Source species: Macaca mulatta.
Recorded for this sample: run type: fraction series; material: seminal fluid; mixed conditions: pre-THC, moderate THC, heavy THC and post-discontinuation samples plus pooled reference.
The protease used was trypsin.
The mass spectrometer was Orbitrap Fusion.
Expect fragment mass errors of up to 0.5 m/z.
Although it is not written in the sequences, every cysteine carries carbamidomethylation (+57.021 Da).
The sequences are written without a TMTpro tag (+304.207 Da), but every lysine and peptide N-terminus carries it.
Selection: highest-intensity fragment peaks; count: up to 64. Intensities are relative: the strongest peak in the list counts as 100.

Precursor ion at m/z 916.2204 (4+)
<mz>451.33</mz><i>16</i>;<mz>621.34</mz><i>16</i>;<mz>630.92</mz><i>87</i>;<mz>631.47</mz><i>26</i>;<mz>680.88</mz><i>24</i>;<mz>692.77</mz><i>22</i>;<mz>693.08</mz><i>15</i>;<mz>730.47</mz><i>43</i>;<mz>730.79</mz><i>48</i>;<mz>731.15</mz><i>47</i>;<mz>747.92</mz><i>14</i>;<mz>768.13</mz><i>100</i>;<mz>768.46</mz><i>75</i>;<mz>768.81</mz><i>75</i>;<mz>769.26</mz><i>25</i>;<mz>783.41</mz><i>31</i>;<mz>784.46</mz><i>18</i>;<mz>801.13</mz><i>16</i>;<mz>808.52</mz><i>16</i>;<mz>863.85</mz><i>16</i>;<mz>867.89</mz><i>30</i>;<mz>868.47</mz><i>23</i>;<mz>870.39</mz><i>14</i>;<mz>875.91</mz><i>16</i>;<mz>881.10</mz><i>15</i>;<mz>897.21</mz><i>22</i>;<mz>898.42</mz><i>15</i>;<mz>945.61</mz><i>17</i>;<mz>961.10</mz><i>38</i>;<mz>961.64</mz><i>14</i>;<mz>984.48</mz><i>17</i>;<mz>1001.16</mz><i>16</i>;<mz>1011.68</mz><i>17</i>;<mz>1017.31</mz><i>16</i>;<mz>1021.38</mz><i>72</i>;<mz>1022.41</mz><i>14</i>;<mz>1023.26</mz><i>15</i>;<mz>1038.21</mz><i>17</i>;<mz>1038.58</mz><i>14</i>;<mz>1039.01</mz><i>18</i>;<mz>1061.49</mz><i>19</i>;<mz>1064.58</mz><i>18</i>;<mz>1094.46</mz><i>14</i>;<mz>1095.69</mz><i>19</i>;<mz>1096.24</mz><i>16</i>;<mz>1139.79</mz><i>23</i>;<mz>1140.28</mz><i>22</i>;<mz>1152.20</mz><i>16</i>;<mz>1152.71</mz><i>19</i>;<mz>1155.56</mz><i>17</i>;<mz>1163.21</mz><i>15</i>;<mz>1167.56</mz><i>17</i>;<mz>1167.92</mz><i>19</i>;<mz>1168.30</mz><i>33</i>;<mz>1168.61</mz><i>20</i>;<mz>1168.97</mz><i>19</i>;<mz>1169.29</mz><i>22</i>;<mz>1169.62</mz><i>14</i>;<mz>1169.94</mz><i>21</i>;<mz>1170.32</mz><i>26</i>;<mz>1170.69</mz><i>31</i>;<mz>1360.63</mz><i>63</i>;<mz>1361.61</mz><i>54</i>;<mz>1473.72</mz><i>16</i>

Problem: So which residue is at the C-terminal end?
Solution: Arginine, i.e. R.

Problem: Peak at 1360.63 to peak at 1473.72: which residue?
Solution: With a residue mass of 113.08, leucine or isoleucine (L/I) matches the gap of 113.09.

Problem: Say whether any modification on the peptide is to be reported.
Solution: No, nothing to report.

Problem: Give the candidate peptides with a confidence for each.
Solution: {"MDKEETKDWILPSDYDHAEAEAR": "confident, 99%"}

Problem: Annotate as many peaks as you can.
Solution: 621.34 = b5^2 | 680.88 = y12^2 | 768.46 = b11^3 | 783.41 = y7 | 784.46 = y7 M+1 | 945.61 = b8^2 | 1038.58 = b9^2 | 1061.49 = y9 | 1139.79 = b21^3 | 1360.63 = y12 | 1361.61 = y12 M+1 | 1473.72 = y13

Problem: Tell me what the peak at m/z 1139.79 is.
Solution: The m/z 1139.79 peak is b21^3, meaning the first 21 residues (MDKEETKDWILPSDYDHAEAE), charge 3+.